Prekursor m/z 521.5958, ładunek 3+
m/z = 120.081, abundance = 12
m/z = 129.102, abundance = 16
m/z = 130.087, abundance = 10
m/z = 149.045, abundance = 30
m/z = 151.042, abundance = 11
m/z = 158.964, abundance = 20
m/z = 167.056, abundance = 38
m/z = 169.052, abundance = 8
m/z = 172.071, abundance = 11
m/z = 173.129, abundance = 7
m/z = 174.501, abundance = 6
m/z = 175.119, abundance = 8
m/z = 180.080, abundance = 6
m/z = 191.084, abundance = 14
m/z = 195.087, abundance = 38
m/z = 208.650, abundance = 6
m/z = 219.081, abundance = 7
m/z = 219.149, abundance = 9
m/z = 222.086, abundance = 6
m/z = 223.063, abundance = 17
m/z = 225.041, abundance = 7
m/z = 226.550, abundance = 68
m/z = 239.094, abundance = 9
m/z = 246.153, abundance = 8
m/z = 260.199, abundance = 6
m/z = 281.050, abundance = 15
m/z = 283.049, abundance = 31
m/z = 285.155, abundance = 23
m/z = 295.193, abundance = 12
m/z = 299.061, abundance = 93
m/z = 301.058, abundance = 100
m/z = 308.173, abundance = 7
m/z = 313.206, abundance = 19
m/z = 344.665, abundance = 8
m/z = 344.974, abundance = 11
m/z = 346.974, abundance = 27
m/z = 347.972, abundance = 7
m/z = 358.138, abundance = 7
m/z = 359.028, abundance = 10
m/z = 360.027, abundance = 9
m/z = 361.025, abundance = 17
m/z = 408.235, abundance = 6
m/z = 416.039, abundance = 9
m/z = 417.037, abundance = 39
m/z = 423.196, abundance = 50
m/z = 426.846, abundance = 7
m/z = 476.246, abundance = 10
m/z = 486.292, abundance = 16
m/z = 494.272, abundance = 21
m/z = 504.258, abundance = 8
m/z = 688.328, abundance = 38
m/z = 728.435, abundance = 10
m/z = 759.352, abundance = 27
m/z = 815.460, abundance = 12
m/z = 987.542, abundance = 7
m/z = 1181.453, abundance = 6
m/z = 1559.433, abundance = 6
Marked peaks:
260.199 y_2 +LK
486.292 y_4 +PE
728.435 y_7 +GGK
815.460 y_8 +S
408.235 y_8^2
987.542 y_10 +TA
494.272 y_10^2
219.081 b_2 +M[+15.9949]A
129.102 y_1-18
130.087 y_1-17
191.084 a_2
Proposed peptide: M[+15.9949]AEEVTASGGKPELK - 90%
Order not shown by the fragments: M1-A2, E3-V5, T6-A7, G9-K11, P12-E13, L14-K15

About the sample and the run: The sample was prepared from Fomitopsis pinicola. Proteolysis: trypsin. The measurements were made on Orbitrap Exploris 480.